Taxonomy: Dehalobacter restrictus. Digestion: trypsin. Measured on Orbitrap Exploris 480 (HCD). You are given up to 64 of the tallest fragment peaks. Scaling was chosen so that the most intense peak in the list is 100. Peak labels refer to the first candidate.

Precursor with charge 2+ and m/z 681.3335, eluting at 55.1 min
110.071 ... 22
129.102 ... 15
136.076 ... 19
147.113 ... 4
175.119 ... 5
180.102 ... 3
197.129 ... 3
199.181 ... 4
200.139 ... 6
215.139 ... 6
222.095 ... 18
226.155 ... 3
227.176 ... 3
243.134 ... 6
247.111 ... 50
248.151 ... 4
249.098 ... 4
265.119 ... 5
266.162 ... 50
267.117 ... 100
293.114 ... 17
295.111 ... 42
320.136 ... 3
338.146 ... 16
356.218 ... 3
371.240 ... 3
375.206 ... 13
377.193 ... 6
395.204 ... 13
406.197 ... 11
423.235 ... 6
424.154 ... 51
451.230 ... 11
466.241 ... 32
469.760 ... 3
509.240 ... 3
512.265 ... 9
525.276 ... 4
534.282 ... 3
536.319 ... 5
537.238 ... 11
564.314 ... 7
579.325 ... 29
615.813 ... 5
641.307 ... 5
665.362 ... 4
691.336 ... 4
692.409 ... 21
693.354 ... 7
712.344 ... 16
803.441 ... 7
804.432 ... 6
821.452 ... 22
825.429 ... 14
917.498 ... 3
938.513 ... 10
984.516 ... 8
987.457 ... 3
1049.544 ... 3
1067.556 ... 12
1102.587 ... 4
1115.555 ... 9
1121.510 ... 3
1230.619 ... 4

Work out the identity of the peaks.
247.111 y2 +PM, 375.206 y3 +K, 512.265 y4 +H, 641.307 y5 +E, 712.344 y6 +A, 825.429 y7 +L, 938.513 y8 +L, 469.760 y8++, 1067.556 y9 +E, 534.282 y9++, 1230.619 y10 +Y, 615.813 y10++, 295.111 b2 +MY, 424.154 b3 +E, 537.238 b4 +L, 987.457 b8, 1115.555 b9 +K, 1049.544 y9-H2O, 525.276 y9-H2O++, 267.117 a2, 509.240 a4, 199.181 internal LL-CO, 215.139 internal EL-CO, 226.155 internal KP, 227.176 internal LL, 243.134 internal EL, 265.119 internal YE-CO, 266.162 internal HK, 293.114 internal YE, 320.136 internal AEH-H2O, 338.146 internal AEH, 356.218 internal ELL, 377.193 internal EHK-H2O, 395.204 internal EHK, 406.197 internal YEL, 451.230 internal LAEH, 466.241 internal AEHK, 110.071 Imm-H, 136.076 Imm-Y

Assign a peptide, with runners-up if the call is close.
MYELLAEHKPM, confident

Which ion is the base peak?
The peak at m/z 267.117 comes from a2, that is, the first 2 residues (MY), charge 1+, minus CO.

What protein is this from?
2-hydroxyacyl-CoA dehydratase (GQ588_12615, A0A857DJ96), residues 109 to 119.

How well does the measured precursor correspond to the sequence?
theoretical_mz=681.3332; error=+0.4 ppm.

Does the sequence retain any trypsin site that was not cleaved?
The peptide contains none.